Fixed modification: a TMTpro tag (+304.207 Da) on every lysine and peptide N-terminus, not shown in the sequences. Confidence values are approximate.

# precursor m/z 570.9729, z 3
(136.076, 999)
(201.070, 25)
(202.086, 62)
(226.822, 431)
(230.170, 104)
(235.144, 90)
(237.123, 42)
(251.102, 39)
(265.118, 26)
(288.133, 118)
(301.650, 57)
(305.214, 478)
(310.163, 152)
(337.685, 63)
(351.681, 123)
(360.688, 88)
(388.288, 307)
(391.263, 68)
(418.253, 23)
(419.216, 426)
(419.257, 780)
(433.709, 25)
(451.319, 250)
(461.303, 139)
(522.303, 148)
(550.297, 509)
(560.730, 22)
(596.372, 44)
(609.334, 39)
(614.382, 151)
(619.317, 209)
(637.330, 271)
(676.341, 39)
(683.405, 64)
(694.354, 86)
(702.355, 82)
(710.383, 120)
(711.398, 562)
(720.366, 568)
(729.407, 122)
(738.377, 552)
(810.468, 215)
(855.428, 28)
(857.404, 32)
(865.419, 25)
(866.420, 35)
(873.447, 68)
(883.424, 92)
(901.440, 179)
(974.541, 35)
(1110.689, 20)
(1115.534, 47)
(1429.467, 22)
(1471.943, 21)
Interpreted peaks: -
ID: not identified

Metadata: The enzyme used for digestion was trypsin. Mass spectrometer used: Orbitrap Fusion Lumos.